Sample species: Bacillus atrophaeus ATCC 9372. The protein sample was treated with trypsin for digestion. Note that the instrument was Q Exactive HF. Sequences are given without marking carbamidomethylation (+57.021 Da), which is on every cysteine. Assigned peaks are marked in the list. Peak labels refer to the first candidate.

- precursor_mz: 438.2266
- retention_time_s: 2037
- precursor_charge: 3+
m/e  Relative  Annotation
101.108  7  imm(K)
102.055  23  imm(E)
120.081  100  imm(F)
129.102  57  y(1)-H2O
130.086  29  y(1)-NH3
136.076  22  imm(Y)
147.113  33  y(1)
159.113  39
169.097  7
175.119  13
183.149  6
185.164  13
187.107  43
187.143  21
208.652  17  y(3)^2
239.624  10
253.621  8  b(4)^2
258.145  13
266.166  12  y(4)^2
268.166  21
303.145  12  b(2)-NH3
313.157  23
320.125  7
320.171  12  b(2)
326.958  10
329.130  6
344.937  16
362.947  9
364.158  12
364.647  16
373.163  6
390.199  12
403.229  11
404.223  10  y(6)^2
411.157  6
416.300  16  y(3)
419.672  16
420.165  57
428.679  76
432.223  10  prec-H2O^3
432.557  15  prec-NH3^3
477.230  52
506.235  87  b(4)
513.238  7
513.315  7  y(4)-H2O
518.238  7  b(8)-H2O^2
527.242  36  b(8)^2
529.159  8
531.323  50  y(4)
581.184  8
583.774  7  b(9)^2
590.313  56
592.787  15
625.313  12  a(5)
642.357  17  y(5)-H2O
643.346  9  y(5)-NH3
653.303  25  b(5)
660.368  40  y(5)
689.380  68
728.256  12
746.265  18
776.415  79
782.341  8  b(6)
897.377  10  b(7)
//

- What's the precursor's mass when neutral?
  1311.658 Da = 3 × (m/z − 1.00728).

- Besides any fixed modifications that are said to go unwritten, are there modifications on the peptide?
  No, nothing to report.

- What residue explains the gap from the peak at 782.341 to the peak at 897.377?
  Observed 115.036, residue mass 115.027, matched to aspartate (D).

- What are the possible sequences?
  YRGEFEDRLK, confident

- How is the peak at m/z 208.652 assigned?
  m/z: 208.652 | Ion: y(3)^2 | Description: the last 3 residues (RLK), charge 2+

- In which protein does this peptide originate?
  ClpC (BATR1942_19040, A0ABN3ZFB9), residues 253 to 262.